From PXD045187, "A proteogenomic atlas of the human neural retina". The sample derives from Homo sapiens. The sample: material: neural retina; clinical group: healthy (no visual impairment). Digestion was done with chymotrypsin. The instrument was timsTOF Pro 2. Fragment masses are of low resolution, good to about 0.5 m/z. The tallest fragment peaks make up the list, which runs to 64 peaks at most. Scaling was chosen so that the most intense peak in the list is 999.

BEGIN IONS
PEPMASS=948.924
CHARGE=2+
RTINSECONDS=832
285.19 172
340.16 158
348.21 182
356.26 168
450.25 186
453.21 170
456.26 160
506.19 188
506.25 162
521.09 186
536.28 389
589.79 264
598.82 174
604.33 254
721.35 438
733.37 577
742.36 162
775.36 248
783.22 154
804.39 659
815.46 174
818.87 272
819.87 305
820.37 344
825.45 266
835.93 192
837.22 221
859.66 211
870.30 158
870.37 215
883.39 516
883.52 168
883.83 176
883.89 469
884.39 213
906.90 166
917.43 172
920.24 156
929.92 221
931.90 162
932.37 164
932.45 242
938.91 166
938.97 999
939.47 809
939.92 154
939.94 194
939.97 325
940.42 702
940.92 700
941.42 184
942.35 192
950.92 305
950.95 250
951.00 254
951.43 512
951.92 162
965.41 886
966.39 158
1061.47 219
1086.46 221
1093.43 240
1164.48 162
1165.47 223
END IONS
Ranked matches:
* LNKM(ox)TEAQEDGQSTSEL: high
PTMs: oxidation on M4 | Formula: C75H125N21O34S | Theoretical neutral mass: 1895.8419 Da | Share of listed intensity explained: 32% | Bond coverage: 9 of 16 | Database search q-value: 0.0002 | Protein match: Endoplasmin (HSP90B1, P14625) | Organism: Homo sapiens | Order not shown by the fragments: L1-K3, M4-T5, G11-Q12, S13-T14, S15-L17
Peak labels: 348.21 = y3; 536.28 = y5; 721.35 = y7; 965.41 = y9; 1093.43 = y10; 1164.48 = y11; 356.26 = b3; 604.33 = b5; 733.37 = b6; 804.39 = b7; 932.45 = b8; 1061.47 = b9; 883.39 = b16(2+) or y16-H2O(2+); 939.47 = p-H2O(2+); 966.39 = y9+i